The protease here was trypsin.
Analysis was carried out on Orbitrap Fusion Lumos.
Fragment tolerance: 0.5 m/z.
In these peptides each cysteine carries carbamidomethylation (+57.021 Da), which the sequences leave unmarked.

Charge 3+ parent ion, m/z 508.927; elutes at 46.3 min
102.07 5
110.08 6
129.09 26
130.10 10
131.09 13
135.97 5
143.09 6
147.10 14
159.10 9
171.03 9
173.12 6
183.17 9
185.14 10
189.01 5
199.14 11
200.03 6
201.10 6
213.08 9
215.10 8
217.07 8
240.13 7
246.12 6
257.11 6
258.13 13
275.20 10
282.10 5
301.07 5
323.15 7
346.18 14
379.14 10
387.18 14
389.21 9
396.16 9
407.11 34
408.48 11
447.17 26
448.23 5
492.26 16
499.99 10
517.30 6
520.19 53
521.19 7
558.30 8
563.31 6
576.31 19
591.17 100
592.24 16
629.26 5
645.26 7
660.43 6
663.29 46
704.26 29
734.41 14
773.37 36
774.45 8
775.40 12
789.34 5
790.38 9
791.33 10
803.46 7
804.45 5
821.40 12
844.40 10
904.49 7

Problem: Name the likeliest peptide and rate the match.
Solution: [Gln->pyro-Glu]-QASHLALSASETAQK (secure)

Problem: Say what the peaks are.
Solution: 110.08 = imm H, 129.09 = y1-H2O, 147.10 = y1, 183.17 = b2, 257.11 = y2-H2O, 258.13 = y2-NH3, 275.20 = y2, 346.18 = y3, 379.14 = a4, 387.18 = b8-H2O²⁺, 389.21 = b4-H2O, 396.16 = b8²⁺, 407.11 = b4, 447.17 = y4, 448.23 = y4 M+1, 492.26 = a5, 520.19 = b5, 521.19 = b5 M+1, 558.30 = y5-H2O, 576.31 = y5, 591.17 = b6, 592.24 = b6 M+1, 645.26 = y6-H2O, 663.29 = y6, 704.26 = b7, 734.41 = y7, 773.37 = b8-H2O, 774.45 = b8-H2O M+1, 791.33 = b8, 821.40 = y8, 844.40 = b9-H2O